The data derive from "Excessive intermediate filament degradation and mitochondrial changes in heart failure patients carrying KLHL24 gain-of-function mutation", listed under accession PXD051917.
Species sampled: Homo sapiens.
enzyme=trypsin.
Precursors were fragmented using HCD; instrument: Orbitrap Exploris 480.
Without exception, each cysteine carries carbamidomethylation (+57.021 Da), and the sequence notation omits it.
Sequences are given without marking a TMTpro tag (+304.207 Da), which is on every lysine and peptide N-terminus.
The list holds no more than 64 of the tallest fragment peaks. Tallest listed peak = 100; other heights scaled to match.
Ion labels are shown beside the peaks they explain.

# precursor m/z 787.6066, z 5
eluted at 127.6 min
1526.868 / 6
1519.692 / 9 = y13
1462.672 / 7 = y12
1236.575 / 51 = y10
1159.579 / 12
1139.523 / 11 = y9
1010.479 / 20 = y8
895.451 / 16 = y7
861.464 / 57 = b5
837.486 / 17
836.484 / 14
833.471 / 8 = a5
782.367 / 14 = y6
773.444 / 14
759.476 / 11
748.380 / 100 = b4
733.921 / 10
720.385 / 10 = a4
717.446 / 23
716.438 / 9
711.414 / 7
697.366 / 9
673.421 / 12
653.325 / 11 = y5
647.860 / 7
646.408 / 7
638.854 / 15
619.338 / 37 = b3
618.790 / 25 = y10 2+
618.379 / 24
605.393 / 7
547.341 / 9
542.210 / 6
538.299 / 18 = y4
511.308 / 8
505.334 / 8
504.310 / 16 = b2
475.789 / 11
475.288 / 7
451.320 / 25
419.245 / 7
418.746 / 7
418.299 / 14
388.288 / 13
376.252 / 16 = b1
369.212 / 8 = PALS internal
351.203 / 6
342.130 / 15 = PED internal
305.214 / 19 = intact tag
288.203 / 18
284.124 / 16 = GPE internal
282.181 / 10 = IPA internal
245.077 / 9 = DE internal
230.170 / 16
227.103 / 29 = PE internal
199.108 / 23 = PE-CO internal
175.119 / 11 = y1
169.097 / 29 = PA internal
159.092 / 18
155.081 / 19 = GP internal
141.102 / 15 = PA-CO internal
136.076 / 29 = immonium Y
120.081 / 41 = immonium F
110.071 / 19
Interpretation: AQDEIPALSVSRPQTGLSFLGPEPEDLEDLYSR
ID confidence: probable, 90%
Modified residues: only the fixed ones | Calculated mass: 3932.9968 Da | Precursor error: -0.1 ppm | Explained intensity: 64% | Bonds covered: 15 of 32 | Neutral mass: 3932.997 Da | Residues whose order the peaks leave open: P6-L20, P22-E23, L30-S32